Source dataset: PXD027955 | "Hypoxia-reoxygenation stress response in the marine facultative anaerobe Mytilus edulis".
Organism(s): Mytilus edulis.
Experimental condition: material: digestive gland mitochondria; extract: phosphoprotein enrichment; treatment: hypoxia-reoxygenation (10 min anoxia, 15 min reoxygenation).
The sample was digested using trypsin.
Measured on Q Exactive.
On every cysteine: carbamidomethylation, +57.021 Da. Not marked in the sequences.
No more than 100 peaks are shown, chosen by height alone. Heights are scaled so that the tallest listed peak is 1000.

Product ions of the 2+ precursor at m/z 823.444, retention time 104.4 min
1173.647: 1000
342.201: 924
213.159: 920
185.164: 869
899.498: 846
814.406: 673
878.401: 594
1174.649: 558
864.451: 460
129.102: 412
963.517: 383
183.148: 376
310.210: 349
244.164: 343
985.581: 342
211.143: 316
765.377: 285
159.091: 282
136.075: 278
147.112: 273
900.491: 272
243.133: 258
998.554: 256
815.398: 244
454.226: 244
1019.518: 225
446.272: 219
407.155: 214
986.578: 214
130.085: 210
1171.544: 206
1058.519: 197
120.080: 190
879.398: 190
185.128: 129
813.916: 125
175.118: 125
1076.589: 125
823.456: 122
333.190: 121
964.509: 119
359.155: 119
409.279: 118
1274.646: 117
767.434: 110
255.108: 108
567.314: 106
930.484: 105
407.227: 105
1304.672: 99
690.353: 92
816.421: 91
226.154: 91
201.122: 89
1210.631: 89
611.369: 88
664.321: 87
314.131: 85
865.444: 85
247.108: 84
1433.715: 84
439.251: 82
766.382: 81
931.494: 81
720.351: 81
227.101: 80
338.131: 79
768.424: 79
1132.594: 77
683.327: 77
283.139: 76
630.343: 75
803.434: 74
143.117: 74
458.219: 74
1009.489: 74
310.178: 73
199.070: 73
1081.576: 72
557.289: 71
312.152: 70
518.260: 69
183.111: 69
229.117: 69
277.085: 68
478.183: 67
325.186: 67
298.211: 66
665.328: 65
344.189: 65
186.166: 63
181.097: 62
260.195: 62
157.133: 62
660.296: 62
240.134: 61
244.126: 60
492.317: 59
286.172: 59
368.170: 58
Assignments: 1173.647 is y10 | 342.201 is b3 | 213.159 is b2 | 185.164 is a2 | 1174.649 is y10+i | 864.451 is y7 | 129.102 is y1-H2O | 963.517 is y8 | 310.210 is internal-PIV | 244.164 is y2 | 765.377 is y6 | 136.075 is imm Y | 147.112 is y1 | 130.085 is y1-NH3 | 1076.589 is y9 | 359.155 is internal-TEQ | 409.279 is internal-PIVV | 407.227 is y3 | 1304.672 is y11 | 226.154 is y2-H2O | 664.321 is y5 | 1433.715 is y12 | 766.382 is y6+i | 458.219 is internal-VTEQ | 518.260 is y4-NH3 | 665.328 is y5+i | 186.166 is a2+i
Best hit: VLEMPIVVTEQYPK [almost certain, 99%]
PTMs: none; Intensity explained: 44%; Backbone bonds with an ion: 11 of 13; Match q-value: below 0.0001; Protein match: Isochorismatase-like domain-containing protein (MEDL_25977, A0A8S3RR43); Location: 7-20; Order not shown by the fragments: V1-L2, E10-Q11